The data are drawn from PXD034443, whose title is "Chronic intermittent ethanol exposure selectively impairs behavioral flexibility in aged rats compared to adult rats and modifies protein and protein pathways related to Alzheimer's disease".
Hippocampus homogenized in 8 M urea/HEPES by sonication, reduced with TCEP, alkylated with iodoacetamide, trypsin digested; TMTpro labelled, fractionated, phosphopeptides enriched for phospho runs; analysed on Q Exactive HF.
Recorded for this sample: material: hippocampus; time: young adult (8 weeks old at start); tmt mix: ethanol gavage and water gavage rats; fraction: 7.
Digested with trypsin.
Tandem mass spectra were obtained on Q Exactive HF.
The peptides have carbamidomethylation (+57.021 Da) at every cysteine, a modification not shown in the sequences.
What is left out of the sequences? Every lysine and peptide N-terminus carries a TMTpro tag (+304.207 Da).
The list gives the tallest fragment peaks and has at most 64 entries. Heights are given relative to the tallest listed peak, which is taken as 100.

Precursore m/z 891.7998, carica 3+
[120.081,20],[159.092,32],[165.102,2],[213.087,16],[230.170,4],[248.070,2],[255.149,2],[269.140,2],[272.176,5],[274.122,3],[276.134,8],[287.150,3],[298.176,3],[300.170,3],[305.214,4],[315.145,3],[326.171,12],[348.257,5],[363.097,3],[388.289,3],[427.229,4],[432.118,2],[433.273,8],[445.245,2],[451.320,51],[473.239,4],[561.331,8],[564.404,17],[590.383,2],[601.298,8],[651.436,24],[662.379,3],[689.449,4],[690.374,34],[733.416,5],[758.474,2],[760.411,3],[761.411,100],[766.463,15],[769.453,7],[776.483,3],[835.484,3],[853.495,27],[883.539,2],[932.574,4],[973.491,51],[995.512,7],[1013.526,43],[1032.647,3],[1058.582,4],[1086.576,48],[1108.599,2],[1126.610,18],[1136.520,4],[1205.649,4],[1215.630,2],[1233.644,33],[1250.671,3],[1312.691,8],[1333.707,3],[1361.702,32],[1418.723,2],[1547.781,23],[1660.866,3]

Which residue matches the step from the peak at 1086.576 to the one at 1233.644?
The gap amounts to 147.068; the matching residue is phenylalanine (F) at residue mass 147.068.

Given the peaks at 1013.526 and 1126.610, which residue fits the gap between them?
With a residue mass of 113.084, leucine or isoleucine (L/I) matches the gap of 113.084.

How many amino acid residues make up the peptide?
Residues: 17.

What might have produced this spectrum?
QQEAPDLFQWLCSDSLK (99%)

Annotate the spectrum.
| m/z | ion |
|---|---|
| 451.320 | y1 |
| 564.404 | y2 |
| 651.436 | y3 |
| 766.463 | y4 |
| 853.495 | y5 |
| 1013.526 | y6 |
| 1126.610 | y7 |
| 1312.691 | y8 |
| 433.273 | b1 |
| 561.331 | b2 |
| 690.374 | b3 |
| 761.411 | b4 |
| 973.491 | b6 |
| 1086.576 | b7 |
| 1233.644 | b8 |
| 1361.702 | b9 |
| 1547.781 | b10 |
| 1660.866 | b11 |
| 835.484 | y5-H2O |
| 995.512 | y6-H2O |
| 1108.599 | y7-H2O |
| 1215.630 | b8-H2O |
| 662.379 | a3 |
| 733.416 | a4 |
| 1058.582 | a7 |
| 1205.649 | a8 |
| 1333.707 | a9 |
| 213.087 | internal PD |
| 248.070 | internal CS |
| 272.176 | internal WL-CO |
| 274.122 | internal LC |
| 276.134 | internal FQ |
| 287.150 | internal QW-CO |
| 300.170 | internal WL |
| 315.145 | internal QW |
| 326.171 | internal PDL |
| 363.097 | internal CSD |
| 473.239 | internal PDLF |
| 601.298 | internal PDLFQ |
| 120.081 | Imm-F |
| 159.092 | Imm-W |
| 305.214 | tag ion |

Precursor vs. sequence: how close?
The mass error is +0.4 ppm, as the calculated m/z is 891.7995.